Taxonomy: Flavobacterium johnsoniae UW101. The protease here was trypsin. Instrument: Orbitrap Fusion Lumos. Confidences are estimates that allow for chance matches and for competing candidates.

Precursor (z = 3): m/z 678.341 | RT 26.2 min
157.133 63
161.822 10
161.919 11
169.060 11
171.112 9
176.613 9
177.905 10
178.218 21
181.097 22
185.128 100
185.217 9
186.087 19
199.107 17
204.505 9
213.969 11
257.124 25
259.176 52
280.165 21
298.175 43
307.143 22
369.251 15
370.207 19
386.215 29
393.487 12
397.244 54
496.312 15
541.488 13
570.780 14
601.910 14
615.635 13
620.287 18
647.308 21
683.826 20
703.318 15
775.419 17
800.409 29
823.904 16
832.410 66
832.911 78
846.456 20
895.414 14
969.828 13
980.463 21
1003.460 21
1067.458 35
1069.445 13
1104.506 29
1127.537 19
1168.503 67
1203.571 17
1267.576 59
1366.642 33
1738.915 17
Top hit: IAGQPTVVVTGN(+0.98)KM(+15.99)NAQC(+57.02)K 95%
Elemental formula: C84H145N25O29S2
Matched intensity: 65%
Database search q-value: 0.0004
Taxon: Flavobacterium johnsoniae
Residues whose order the peaks leave open: I1-A2, G3-Q4, P5-V7, G11-N12, K13-M14, N15-Q17, C18-K19
Fragment matches: 157.13 = a2 | 185.13 = b2 | 257.12 = AGQ internal | 280.17 = PTV-H2O internal | 298.18 = PTV internal | 307.14 = y2 | 370.21 = b4 | 397.24 = PTVV internal | 496.31 = PTVVV internal | 620.29 = y5 | 683.83 = y12++ | 703.32 = y6-CH4SO | 800.41 = y15-CH4SO++ | 823.90 = y15-NH3++ | 832.41 = y15++ | 832.91 = y15++ isotope | 895.41 = y7 | 1003.46 = y9-CH4SO | 1067.46 = y9 | 1104.51 = y10-CH4SO | 1168.50 = y10 | 1203.57 = y11-CH4SO | 1267.58 = y11 | 1366.64 = y12